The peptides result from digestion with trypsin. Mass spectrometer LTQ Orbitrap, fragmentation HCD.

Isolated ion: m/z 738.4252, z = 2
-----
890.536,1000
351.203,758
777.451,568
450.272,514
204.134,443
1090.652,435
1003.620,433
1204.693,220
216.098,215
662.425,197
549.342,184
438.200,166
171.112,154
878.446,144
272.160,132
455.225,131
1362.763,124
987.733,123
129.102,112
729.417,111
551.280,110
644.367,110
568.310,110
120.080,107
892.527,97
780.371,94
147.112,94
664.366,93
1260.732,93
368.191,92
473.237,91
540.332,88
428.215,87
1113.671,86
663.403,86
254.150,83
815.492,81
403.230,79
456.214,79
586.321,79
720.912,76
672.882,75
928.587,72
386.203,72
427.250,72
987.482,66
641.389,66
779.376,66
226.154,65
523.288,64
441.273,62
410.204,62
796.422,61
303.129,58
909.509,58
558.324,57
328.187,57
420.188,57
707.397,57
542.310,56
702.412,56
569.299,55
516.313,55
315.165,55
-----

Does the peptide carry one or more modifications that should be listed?
Nope.

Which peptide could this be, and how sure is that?
* LGTNSLLDLVVFGK | very high, 99%

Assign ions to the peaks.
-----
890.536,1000 [y(8)]
351.203,758 [y(3)]
777.451,568 [y(7)]
450.272,514 [y(4)]
204.134,443 [y(2)]
1090.652,435 [y(10)]
1003.620,433 [y(9)]
1204.693,220 [y(11)]
216.098,215 [internal-TN]
662.425,197 [y(6)]
549.342,184 [y(5)]
438.200,166 [?]
171.112,154 [b(2)]
878.446,144 [?]
272.160,132 [b(3)]
455.225,131 [b(5)-H2O]
1362.763,124 [y(13)]
987.733,123 [?]
129.102,112 [y(1)-H2O]
729.417,111 [p-H2O^2+]
551.280,110 [?]
644.367,110 [y(12)-H2O^2+]
568.310,110 [b(6)-H2O]
120.080,107 [imm(F)]
892.527,97 [?]
780.371,94 [?]
147.112,94 [y(1)]
664.366,93 [?]
1260.732,93 [?]
368.191,92 [b(4)-H2O]
473.237,91 [b(5)]
540.332,88 [?]
428.215,87 [?]
1113.671,86 [?]
663.403,86 [?]
254.150,83 [b(3)-H2O]
815.492,81 [?]
403.230,79 [?]
456.214,79 [b(5)-NH3]
586.321,79 [b(6)]
720.912,76 [?]
672.882,75 [y(13)-H2O^2+]
928.587,72 [?]
386.203,72 [b(4)]
427.250,72 [?]
987.482,66 [?]
641.389,66 [?]
779.376,66 [?]
226.154,65 [?]
523.288,64 [?]
441.273,62 [internal-LDLV]
410.204,62 [?]
796.422,61 [b(8)-H2O]
303.129,58 [internal-TNS]
909.509,58 [b(9)-H2O]
558.324,57 [a(6)]
328.187,57 [internal-DLV]
420.188,57 [?]
707.397,57 [?]
542.310,56 [?]
702.412,56 [?]
569.299,55 [b(6)-NH3]
516.313,55 [?]
315.165,55 [internal-NSL]
-----

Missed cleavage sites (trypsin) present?
Zero missed sites.

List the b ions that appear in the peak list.
b2, b3, b4, b5 and b6.